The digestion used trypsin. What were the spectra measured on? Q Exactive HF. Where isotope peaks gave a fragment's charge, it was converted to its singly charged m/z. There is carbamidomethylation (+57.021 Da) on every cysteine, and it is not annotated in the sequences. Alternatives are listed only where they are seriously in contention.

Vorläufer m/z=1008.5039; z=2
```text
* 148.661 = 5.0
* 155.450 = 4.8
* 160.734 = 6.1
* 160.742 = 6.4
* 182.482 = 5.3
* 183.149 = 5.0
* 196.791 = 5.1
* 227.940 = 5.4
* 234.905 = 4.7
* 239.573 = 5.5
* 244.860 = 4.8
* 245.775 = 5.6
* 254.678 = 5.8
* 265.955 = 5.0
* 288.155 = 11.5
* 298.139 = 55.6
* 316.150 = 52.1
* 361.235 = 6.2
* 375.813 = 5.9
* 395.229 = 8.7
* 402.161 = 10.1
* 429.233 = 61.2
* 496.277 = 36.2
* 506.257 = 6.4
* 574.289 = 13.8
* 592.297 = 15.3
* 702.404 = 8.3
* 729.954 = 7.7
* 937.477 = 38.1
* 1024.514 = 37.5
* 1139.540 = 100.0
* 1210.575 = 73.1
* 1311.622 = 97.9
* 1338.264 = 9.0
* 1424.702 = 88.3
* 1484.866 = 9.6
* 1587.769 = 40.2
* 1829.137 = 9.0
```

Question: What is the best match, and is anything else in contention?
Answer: DSIIYLTADSPNVMTTFK (confidence 0.99)

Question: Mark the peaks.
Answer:
m/z 1139.540: y10
m/z 1311.622: y12
m/z 1424.702: y13
m/z 1210.575: y11
m/z 429.233: b4
m/z 298.139: b3-H2O
m/z 316.150: b3
m/z 1587.769: y14
m/z 937.477: y8
m/z 1024.514: y9
m/z 496.277: y4
m/z 592.297: b5
m/z 574.289: b5-H2O
m/z 288.155: a3
m/z 395.229: y3